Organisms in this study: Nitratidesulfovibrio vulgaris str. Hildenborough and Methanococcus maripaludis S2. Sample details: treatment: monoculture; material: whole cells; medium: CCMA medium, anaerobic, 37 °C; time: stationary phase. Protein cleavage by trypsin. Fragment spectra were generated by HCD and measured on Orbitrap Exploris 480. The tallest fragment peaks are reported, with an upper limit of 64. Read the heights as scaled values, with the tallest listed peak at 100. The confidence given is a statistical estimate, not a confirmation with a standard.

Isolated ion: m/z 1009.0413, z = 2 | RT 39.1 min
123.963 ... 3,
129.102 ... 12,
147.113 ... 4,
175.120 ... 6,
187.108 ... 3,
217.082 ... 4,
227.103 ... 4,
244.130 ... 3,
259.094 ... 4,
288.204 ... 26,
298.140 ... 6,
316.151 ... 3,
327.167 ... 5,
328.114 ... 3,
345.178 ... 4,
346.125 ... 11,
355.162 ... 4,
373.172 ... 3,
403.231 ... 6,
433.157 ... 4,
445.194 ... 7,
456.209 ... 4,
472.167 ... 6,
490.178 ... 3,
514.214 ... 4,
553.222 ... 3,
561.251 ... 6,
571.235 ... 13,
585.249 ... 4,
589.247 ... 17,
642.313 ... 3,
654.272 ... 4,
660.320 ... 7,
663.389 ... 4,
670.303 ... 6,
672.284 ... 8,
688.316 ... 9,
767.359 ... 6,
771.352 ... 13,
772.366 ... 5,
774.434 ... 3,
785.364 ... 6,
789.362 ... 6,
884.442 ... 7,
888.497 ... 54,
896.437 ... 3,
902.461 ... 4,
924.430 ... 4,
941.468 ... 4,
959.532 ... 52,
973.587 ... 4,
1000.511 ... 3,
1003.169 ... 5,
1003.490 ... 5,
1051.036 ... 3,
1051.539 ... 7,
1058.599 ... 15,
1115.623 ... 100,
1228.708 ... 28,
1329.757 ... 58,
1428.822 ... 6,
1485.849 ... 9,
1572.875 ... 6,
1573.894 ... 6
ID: VSEESGVTIGVAPQFLDLR
How sure: high, 99%
PTMs: none; Calculated mass: 2016.0528 Da; Cleavages seen: 15 of 18; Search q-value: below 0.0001; Order not shown by the fragments: V1-S2, P13-Q14, F15-L16
What each peak is: 175.120: y1 | 288.204: y2 | 403.231: y3 | 663.389: y5 | 888.497: y7 | 959.532: y8 | 1058.599: y9 | 1115.623: y10 | 1228.708: y11 | 1329.757: y12 | 1428.822: y13 | 1485.849: y14 | 1572.875: y15 | 187.108: b2 | 316.151: b3 | 445.194: b4 | 589.247: b6 | 688.316: b7 | 789.362: b8 | 298.140: b3-18 | 514.214: b5-18 | 571.235: b6-18 | 670.303: b7-18 | 771.352: b8-18 | 884.442: b9-18 | 941.468: b10-18 | 561.251: a6 | 660.320: a7 | 217.082: internal-SE | 244.130: internal-SGV | 259.094: internal-EE | 328.114: internal-SEE-18 | 345.178: internal-SGVT | 346.125: internal-SEE | 373.172: internal-ESGV | 433.157: internal-SEES